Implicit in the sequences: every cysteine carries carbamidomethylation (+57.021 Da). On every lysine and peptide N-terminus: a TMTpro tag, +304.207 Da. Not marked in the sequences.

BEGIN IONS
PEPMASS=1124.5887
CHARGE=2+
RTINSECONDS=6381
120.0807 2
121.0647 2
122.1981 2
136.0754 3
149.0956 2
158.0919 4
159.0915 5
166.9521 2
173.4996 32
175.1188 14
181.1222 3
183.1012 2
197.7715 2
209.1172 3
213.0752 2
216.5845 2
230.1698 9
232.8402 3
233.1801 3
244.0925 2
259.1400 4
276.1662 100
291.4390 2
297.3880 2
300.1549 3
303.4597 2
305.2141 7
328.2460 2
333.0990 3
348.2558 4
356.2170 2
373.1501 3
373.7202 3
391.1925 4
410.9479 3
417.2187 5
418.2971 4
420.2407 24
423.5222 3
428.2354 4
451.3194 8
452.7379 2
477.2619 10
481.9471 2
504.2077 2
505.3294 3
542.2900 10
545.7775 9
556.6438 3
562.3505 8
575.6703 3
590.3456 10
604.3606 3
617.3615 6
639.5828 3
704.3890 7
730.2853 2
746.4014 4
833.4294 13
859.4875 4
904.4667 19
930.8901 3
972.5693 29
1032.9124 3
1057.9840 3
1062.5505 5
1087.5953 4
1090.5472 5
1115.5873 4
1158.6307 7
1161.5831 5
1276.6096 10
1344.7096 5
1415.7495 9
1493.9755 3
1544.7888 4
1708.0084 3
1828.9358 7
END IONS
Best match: DGLNEAWADLLELIDTR (confidence 99%)
Calculated monoisotopic mass: 2247.1708 Da
Precursor mass error: -3.5 ppm
Explained intensity: 66%
Bond coverage: 15 of 16
What each peak is: 158.0919 [y1-NH3], 159.0915 [imm W], 175.1188 [y1], 244.0925 [NE internal], 259.1400 [y2-NH3], 276.1662 [y2], 300.1549 [ADL internal], 305.2141 [intact tag], 356.2170 [LLE internal], 373.1501 [WAD internal], 391.1925 [y3], 420.2407 [b1], 477.2619 [b2], 562.3505 [a3], 590.3456 [b3], 617.3615 [y5], 704.3890 [b4], 746.4014 [y6], 833.4294 [b5], 859.4875 [y7], 904.4667 [b6], 972.5693 [y8], 1062.5505 [a7], 1087.5953 [y9], 1090.5472 [b7], 1115.5873 [precursor-H2O^2], 1158.6307 [y10], 1161.5831 [b8], 1276.6096 [b9], 1344.7096 [y11], 1415.7495 [y12], 1544.7888 [y13], 1828.9358 [y16]

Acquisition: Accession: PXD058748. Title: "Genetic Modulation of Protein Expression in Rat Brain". The sample comes from Rattus norvegicus. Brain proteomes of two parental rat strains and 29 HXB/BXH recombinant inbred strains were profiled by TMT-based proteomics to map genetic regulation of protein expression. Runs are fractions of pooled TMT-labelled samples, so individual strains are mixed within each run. Protease for the digest: trypsin. Acquired on Orbitrap Fusion with HCD.